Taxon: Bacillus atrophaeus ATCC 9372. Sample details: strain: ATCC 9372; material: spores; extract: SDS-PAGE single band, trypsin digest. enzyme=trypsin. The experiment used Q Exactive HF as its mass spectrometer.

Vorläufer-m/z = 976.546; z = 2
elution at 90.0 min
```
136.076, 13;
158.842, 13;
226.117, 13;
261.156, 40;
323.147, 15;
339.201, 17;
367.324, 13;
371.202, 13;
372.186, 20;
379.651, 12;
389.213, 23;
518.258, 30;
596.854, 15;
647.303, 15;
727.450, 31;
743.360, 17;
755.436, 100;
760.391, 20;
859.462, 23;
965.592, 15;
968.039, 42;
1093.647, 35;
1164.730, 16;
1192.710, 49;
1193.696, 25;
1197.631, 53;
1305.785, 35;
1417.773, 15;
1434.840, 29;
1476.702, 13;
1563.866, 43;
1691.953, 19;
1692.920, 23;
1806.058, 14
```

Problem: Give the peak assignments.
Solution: 261.16 -> y2 | 389.21 -> y3 | 518.26 -> y4 | 647.30 -> y5 | 760.39 -> y6 | 859.46 -> y7 | 1197.63 -> y10 | 755.44 -> b7 | 965.59 -> b9 | 1093.65 -> b10 | 1192.71 -> b11 | 596.85 -> b11 2+ | 1305.79 -> b12 | 1434.84 -> b13 | 1563.87 -> b14 | 1691.95 -> b15 | 372.19 -> y3-NH3 | 743.36 -> y6-NH3 | 727.45 -> a7 | 968.04 -> precursor-NH3 2+ | 339.20 -> internal PLQ

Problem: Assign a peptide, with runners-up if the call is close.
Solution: {"RILGESVPLQVLEEQNK": "99%"}